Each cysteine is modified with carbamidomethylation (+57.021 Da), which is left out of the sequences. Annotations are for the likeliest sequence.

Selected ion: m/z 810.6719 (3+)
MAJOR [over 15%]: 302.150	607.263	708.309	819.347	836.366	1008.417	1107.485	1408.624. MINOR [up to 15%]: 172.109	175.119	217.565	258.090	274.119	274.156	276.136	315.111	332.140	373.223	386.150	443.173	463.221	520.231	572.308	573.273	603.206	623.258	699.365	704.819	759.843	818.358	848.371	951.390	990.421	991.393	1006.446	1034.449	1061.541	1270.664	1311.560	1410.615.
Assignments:
y1 +R 175.119
y4 +GCQ 520.231
y5 +S 607.263
y6 +T 708.309
y7 +Q 836.366
y8 +D 951.390
y9 +G 1008.417
y10 +V 1107.485
y12 +GF 1311.560
y13 +P 1408.624
y13(2+) 704.819
y7-H2O 818.358
y7-NH3 819.347
y9-NH3 991.393
y14-H2O(2+) 759.843
b3-H2O 274.119
internal PC 258.090
internal FQ 276.136
internal PGF 302.150
internal CGP 315.111
internal PCQ 386.150
internal QCGP 443.173
Rank 1: GSFQCGPCQPGFVGDQTSGCQR
Estimated confidence: 0.90
Formula: C98H148N32O35S3 | Calculated monoisotopic mass: 2428.9947 Da | Order not shown by the fragments: G1-Q9, G11-F12, G19-Q21

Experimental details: The sample was prepared from Mus musculus. The sample was digested using trypsin. Recorded on Q Exactive HF.